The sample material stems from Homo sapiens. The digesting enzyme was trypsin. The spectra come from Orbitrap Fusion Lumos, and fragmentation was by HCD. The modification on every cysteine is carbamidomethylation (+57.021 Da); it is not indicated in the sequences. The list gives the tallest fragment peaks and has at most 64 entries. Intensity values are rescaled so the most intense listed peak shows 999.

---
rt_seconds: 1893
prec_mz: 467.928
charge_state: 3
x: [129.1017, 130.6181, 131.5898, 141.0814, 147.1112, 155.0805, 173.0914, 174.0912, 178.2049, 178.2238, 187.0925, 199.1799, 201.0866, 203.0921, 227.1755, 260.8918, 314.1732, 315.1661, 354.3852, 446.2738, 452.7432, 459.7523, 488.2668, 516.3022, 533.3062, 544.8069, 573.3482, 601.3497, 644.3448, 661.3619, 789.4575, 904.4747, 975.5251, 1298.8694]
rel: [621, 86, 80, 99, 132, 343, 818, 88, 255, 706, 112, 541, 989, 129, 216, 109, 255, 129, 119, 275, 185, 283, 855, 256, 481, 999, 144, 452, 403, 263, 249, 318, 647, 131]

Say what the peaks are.
544.8069 -> y9++; 201.0866 -> b2; 488.2668 -> y8++; 173.0914 -> a2; 975.5251 -> y8; 129.1017 -> y1-H2O; 199.1799 -> internal-II-CO; 533.3062 -> y4; 601.3497 -> y10++; 644.3448 -> y5-NH3; 904.4747 -> y7; 446.2738 -> y3; 661.3619 -> y5; 314.1732 -> b3; 789.4575 -> y6; 227.1755 -> internal-II; 452.7432 -> y7++; 147.1112 -> y1; 315.1661 -> internal-ADK

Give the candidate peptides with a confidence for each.
AEIIADKQSGK(gg)K
Estimated probability: 99%

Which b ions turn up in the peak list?
b2 and b3.